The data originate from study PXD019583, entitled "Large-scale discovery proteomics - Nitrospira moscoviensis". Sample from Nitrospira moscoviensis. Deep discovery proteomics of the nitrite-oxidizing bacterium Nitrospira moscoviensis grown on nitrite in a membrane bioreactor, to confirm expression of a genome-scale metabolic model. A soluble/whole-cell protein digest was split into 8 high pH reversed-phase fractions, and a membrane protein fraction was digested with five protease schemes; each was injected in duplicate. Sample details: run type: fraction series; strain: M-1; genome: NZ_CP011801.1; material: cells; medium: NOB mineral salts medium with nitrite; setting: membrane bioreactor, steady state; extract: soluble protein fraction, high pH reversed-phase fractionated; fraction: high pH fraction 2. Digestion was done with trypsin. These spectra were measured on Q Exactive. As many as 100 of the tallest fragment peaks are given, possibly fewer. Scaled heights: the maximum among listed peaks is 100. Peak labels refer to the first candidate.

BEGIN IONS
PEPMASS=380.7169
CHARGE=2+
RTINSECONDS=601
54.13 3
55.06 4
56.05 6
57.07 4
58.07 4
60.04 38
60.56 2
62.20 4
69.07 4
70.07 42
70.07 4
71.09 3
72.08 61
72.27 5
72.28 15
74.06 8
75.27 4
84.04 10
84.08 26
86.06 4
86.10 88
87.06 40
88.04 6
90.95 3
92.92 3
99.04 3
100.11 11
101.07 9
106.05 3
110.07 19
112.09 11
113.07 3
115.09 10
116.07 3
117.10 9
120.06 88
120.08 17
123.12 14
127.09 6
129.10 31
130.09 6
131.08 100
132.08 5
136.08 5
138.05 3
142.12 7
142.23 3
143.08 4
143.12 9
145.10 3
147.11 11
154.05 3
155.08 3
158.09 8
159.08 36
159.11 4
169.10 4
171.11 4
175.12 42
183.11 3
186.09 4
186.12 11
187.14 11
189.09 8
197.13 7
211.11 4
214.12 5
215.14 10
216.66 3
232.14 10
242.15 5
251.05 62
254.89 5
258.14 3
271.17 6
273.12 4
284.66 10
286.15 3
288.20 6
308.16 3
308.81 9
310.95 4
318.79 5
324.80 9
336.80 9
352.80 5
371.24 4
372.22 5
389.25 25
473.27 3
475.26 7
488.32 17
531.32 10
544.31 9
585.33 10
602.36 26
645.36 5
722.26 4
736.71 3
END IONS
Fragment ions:
mz,ion
175.12,y1+ +R
288.20,y2+ +L
389.25,y3+ +T
488.32,y4+ +V
602.36,y5+ +N
159.08,b2+ +SA
273.12,b3+ +N
158.09,y1-NH3+
271.17,y2-NH3+
371.24,y3-H2O+
372.22,y3-NH3+
585.33,y5-NH3+
60.04,a1+
131.08,a2+
72.08,immonium V
74.06,immonium T
86.10,immonium L/I
87.06,immonium N
112.09,immonium R-NH3
Plausible peptides:
#1 SANVTLR - 99%
Molecular formula: C31H57N11O11
Calculated mass: 759.4239 Da
Precursor error: -6.1 ppm
Matched intensity: 43%
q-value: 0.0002
Residues whose order the peaks leave open: S1-A2